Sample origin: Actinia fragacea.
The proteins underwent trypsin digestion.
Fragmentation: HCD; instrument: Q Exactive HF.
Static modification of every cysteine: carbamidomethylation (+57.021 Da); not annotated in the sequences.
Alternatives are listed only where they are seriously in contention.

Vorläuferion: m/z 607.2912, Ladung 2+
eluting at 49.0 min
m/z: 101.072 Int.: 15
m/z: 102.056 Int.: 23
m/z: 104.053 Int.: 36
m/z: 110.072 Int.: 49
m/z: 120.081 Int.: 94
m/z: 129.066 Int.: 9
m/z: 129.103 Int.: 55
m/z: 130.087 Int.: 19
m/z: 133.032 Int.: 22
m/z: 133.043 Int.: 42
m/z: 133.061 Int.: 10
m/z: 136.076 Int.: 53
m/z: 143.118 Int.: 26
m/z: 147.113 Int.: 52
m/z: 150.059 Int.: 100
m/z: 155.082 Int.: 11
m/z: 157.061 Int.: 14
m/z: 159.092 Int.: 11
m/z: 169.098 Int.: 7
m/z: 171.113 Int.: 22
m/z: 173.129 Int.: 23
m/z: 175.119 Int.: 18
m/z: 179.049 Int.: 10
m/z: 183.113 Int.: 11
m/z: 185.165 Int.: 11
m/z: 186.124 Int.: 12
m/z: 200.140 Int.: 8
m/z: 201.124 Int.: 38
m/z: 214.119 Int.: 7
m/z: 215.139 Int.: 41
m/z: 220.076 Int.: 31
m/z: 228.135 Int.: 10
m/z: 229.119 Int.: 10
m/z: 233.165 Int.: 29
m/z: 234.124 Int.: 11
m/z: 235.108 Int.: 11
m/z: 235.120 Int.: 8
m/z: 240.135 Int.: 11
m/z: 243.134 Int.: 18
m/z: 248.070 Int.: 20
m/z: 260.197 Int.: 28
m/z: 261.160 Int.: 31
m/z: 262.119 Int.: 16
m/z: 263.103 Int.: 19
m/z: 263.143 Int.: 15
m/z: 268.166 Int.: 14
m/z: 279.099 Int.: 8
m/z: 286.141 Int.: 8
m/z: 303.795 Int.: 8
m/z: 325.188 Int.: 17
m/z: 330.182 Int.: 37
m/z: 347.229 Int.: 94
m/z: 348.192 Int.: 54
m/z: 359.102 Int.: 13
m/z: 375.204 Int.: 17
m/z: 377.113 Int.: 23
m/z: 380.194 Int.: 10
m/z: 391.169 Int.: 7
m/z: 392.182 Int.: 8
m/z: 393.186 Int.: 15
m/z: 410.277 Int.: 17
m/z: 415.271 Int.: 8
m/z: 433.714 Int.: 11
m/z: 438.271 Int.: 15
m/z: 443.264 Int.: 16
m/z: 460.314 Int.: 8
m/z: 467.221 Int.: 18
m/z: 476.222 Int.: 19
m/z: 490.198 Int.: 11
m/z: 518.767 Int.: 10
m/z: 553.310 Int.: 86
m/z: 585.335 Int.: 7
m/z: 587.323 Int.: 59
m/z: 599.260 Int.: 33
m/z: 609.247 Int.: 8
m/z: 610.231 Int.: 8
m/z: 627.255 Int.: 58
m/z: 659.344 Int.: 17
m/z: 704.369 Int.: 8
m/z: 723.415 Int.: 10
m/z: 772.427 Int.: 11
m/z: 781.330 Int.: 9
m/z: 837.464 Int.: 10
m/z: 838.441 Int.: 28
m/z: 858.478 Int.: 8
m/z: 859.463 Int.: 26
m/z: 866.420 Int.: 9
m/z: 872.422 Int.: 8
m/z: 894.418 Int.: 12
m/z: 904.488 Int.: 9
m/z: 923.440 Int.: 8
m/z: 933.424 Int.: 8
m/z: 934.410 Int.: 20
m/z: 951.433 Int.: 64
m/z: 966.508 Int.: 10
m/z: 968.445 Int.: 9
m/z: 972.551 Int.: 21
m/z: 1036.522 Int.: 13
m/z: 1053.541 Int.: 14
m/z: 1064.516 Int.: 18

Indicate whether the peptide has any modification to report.
No, none to report.

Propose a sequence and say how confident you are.
CSELHPGLGLM [almost certain]

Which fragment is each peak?
- 102.06: imm. E
- 104.05: imm. M
- 110.07: imm. H
- 133.04: a1+
- 150.06: y1+
- 220.08: a2+
- 228.14: int GLG
- 248.07: b2+
- 263.14: y2+
- 268.17: int PGL
- 325.19: int PGLG
- 359.10: b3-H2O+
- 377.11: b3+
- 380.19: int ELH
- 391.17: b7++
- 438.27: int PGLGL
- 467.22: b9-H2O++
- 476.22: b9++
- 490.20: b4+
- 587.32: y6+
- 599.26: a5+
- 609.25: b5-H2O+
- 627.26: b5+
- 781.33: b7+
- 837.46: y8+
- 866.42: a8+
- 894.42: b8+
- 923.44: a9+
- 933.42: b9-H2O+
- 951.43: b9+
- 966.51: y9+
- 1036.52: a10+
- 1053.54: y10+
- 1064.52: b10+

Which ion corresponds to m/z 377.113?
The peak at m/z 377.113 is assigned to b3+, which represents the first 3 residues (CSE), charge 1+.

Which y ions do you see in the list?
y1, y2, y6, y8, y9 and y10.

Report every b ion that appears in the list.
b2, b3, b4, b5, b7, b8, b9 and b10.

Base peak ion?
That's y1+ at m/z 150.059, in other words the last residue (M), charge 1+.